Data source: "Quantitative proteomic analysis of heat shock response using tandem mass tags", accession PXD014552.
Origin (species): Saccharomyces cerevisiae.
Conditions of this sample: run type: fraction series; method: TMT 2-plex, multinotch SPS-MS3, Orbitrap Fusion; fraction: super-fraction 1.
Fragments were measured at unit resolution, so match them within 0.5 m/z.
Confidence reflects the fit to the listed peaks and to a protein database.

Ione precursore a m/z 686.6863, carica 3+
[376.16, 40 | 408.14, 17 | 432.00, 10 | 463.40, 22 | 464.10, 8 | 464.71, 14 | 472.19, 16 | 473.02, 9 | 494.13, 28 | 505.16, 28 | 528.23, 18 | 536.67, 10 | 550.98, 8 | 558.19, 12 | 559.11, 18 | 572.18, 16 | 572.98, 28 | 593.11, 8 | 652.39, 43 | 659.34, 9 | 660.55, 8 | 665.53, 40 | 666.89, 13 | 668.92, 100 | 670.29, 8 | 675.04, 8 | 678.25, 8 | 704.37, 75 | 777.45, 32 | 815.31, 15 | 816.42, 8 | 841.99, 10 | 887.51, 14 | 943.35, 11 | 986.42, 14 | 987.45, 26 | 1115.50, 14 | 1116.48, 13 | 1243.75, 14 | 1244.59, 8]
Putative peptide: [TMT6plex]-NIDLSDVEQYM[Oxidation]EK[TMT6plex] (confidence 0.99)
PTMs: a TMT 6/10/11-plex tag on the N-terminus, oxidation on M11 and a TMT 6/10/11-plex tag on K13 | Chemical formula: C83[13C]8H146N18[15N]2O31S | Backbone bonds with an ion: 8 of 12 | Protein: Ribosome biogenesis protein NOP53 (NOP53, Q12080) | Residues: 27-39 | Measured neutral mass: 2057.037 Da | Stretches of unproven order: N1-D3, L4-D6
Peak identities: [(376.16, "y1"), (408.14, "y4 2+"), (472.19, "y5 2+"), (494.13, "b7 2+"), (505.16, "y2"), (536.67, "y6 2+"), (558.19, "b8 2+"), (572.18, "b3"), (652.39, "y3"), (678.25, "y9-H2O 2+"), (777.45, "b11 2+"), (815.31, "y4"), (816.42, "y4 isotope"), (841.99, "b12 2+"), (887.51, "b6"), (943.35, "y5"), (986.42, "b7"), (1115.50, "b8")]